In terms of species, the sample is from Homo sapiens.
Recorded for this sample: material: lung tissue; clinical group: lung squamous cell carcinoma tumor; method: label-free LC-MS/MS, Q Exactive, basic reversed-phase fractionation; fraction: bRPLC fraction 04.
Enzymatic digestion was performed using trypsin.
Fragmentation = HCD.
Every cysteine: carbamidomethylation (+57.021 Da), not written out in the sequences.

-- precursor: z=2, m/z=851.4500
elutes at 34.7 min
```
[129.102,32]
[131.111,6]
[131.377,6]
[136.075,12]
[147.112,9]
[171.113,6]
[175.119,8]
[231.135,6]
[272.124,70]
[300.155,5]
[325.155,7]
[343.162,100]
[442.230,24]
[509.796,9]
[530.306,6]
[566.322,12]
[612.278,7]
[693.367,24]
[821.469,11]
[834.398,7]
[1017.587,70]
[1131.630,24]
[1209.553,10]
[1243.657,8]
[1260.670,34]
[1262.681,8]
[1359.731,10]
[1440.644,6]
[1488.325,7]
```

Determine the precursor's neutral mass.
M = (m/z − 1.00728) × 2 = 1700.885 Da.

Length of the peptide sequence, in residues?
Residues: 15.

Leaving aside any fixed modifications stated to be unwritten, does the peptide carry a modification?
Yes, the peptide has carbamylation on the N-terminus.

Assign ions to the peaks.
mz,ion
343.16,b(3)
1017.59,y(9)
272.12,b(2)
1260.67,y(11)
1131.63,y(10)
693.37,y(6)
442.23,b(4)
136.08,Imm-Y
566.32,y(10)^2
821.47,y(7)
1359.73,y(12)
175.12,y(1)
1243.66,y(11)-NH3
325.16,b(3)-H2O
530.31,y(5)
171.11,internal AV
300.16,internal AVE

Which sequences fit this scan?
{"(carb)-DLAVENPVKYQGLGR": 0.99}

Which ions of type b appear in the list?
b2, b3 and b4.

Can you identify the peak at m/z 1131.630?
At m/z 1131.630: y(10), corresponding to the last 10 residues (NPVKYQGLGR), charge 1+.